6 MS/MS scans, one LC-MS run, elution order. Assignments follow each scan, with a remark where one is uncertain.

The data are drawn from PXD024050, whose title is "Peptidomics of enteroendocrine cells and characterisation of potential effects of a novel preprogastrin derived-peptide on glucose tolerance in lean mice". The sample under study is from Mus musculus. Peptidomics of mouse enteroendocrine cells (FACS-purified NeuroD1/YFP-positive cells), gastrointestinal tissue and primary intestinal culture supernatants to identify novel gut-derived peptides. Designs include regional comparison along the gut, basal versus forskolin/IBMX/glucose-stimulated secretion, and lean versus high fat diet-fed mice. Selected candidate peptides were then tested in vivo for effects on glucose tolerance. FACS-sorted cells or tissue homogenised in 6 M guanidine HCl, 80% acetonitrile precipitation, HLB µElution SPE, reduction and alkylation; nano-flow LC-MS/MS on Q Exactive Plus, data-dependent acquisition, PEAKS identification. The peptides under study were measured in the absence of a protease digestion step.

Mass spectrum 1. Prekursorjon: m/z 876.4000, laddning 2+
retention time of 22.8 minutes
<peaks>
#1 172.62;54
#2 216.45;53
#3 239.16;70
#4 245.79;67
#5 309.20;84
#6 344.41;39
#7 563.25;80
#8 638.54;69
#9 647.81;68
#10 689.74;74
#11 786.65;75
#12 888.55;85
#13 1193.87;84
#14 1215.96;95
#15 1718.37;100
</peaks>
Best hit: none found

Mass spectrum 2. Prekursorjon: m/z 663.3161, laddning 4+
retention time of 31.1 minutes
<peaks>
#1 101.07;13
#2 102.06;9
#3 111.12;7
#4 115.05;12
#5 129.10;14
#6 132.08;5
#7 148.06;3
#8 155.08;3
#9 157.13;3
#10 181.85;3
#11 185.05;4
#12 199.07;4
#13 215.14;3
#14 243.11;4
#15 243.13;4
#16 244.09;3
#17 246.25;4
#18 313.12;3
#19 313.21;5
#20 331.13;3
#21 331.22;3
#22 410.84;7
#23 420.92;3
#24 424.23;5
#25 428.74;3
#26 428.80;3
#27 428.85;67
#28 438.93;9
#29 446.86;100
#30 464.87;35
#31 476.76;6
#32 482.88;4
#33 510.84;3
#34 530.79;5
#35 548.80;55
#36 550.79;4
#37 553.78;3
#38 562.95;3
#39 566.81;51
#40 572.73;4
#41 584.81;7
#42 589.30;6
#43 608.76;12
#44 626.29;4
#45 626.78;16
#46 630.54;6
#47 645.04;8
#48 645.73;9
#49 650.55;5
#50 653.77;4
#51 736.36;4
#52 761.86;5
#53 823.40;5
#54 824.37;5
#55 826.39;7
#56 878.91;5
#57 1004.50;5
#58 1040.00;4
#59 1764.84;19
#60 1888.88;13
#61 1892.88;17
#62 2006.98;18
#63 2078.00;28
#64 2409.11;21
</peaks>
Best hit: GGQSNEALELEEKESSDEERGKKT [fairly confident]
Share of listed intensity explained: 18%
Taxon: Mus musculus
Order not shown by the fragments: S4-N5, L8-E9, E12-D17, E18-T24
What each peak is:
101.07 imm Q
102.06 y1-H2O
115.05 b2
243.11 b3
313.12 b4-NH3
424.23 y7^2+
736.36 y19^3+
761.86 y13^2+
826.39 y14^2+
1764.84 y15
2006.98 y17
2078.00 y18

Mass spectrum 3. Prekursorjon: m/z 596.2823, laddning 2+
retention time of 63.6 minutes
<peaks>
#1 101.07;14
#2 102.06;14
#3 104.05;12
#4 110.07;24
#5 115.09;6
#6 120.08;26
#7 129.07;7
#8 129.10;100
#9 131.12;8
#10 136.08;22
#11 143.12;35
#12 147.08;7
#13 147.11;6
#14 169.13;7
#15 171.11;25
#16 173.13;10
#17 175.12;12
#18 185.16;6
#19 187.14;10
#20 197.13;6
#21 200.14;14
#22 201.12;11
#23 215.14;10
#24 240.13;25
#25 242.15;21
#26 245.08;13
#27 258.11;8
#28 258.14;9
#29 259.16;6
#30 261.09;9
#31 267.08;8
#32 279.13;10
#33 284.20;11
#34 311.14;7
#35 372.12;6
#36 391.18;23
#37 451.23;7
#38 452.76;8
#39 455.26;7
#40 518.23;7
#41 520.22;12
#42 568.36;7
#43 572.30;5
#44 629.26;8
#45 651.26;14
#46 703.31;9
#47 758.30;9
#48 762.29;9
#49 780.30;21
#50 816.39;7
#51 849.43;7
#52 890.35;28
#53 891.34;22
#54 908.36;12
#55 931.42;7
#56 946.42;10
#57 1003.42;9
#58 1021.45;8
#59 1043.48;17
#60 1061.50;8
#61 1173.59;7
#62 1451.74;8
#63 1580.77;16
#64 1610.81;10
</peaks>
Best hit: GLIQEMEKED [confident]
Share of listed intensity explained: 31%
Taxon: Mus musculus
Order not shown by the fragments: G1-L2, K8-D10
What each peak is:
101.07 imm Q
102.06 imm E
104.05 imm M
143.12 a2
171.11 b2
245.08 y2-H2O
284.20 b3
391.18 y3
520.22 y4
651.26 y5
780.30 y6
890.35 y7-H2O
891.34 y7-NH3
908.36 y7
1021.45 y8

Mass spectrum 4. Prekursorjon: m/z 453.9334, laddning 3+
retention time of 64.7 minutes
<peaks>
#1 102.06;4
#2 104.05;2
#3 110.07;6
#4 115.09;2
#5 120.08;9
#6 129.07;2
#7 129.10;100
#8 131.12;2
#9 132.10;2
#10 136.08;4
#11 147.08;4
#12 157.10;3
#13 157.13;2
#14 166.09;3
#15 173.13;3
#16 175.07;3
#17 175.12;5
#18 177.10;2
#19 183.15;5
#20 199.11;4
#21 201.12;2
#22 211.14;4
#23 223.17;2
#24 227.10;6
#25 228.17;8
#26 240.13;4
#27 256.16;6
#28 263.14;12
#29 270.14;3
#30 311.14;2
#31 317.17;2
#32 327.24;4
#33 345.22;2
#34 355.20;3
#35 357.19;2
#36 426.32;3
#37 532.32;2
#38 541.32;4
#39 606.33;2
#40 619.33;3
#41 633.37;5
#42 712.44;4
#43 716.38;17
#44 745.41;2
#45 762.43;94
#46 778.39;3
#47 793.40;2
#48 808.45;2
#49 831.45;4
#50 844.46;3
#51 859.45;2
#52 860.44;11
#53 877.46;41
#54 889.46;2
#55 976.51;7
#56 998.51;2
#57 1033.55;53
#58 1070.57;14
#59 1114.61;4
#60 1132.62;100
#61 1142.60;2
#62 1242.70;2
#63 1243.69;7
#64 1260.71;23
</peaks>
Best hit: KVVGVIGASGSSVSI [doubtful]
What each peak is:
132.10 y1
201.12 y2-H2O
211.14 b2-NH3
228.17 b2
256.16 internal VVG
327.24 b3
606.33 b14-NH3^2+
859.45 y10-H2O
877.46 y10
1033.55 y12
1114.61 y13-H2O
1132.62 y13

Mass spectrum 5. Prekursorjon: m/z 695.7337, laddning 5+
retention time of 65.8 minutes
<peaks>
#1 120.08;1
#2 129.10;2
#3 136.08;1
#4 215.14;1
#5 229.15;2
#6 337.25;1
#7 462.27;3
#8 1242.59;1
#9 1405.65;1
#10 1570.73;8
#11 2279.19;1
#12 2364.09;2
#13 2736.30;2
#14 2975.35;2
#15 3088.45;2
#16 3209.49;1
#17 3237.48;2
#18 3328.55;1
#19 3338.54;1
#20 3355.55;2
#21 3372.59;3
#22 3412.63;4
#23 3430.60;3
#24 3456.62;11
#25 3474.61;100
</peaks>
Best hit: unassigned

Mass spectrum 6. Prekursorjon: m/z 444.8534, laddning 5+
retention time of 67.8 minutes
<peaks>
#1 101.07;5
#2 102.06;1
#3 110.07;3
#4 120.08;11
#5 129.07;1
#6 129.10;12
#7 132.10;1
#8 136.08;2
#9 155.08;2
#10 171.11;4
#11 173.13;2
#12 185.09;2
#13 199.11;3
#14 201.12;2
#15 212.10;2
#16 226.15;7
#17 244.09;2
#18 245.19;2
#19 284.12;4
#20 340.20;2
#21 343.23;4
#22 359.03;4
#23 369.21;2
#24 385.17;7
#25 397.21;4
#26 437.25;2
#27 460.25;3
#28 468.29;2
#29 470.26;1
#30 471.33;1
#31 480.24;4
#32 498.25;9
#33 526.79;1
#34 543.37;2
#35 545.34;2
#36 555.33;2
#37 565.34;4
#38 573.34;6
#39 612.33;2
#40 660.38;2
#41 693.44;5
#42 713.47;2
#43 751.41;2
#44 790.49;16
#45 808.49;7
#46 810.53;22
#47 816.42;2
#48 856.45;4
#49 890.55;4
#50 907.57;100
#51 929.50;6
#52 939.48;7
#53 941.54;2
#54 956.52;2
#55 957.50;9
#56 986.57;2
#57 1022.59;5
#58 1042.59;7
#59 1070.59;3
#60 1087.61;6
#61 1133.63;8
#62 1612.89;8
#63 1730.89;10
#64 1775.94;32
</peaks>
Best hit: TPGEIPKFSLQDPPNKKPKV [confident]
Share of listed intensity explained: 61%
Taxon: Mus musculus
Order not shown by the fragments: T1-P2, G3-E4, P6-S9, N15-K16, P18-V20
What each peak is:
102.06 imm E
120.08 imm F
155.08 internal PG
171.11 a2
173.13 internal SL-CO
199.11 b2
201.12 internal SL
212.10 internal PN
226.15 internal PK
244.09 internal QD
284.12 internal PGE
340.20 internal PNK
343.23 y3
385.17 b4
397.21 internal PGEI
437.25 internal PPNK
460.25 internal PKFS
468.29 internal PNKK
470.26 a5
471.33 y4
480.24 b5-H2O
498.25 b5
526.79 b10-H2O^2+
565.34 internal PPNKK
573.34 internal PKFSL
693.44 internal PNKKPK
713.47 y6
890.55 y8-NH3
907.57 y8
929.50 a9
939.48 b9-H2O
957.50 b9
1022.59 y9
1042.59 a10
1070.59 b10
1133.63 y10-NH3